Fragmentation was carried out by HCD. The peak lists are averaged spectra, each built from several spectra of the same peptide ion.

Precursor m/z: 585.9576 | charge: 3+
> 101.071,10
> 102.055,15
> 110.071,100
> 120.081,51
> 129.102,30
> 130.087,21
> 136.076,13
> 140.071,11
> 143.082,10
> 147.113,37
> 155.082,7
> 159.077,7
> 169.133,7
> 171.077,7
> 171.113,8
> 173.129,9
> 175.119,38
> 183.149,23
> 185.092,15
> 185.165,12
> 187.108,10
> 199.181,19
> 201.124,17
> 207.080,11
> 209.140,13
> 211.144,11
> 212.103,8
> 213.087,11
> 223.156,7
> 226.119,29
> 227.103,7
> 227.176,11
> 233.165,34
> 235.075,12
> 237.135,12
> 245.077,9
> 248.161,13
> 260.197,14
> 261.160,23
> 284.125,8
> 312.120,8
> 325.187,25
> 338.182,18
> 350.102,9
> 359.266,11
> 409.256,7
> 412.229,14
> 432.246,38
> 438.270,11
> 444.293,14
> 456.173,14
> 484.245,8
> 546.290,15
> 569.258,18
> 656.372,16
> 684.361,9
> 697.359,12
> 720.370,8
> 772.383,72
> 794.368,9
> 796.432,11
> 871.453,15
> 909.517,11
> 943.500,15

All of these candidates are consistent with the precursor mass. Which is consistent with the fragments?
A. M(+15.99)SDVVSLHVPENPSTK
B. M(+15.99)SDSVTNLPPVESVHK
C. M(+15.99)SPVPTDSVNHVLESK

Select A (M(+15.99)SDVVSLHVPENPSTK). Matched b and y ions per candidate: 8 for A, 3 for B and 3 for C.

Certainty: 0.99
Identified fragments: y1 147.11, y2 248.16, y4 432.25, y5 546.29, y7 772.38, y8 871.45, b2 235.08, b3 350.10, y1-H2O 129.10, y1-NH3 130.09, b2-CH4SO 171.08, b5-CH4SO 484.25, b7-CH4SO 684.36, a2 207.08, SLH internal 338.18, Imm-E 102.06, Imm-H 110.07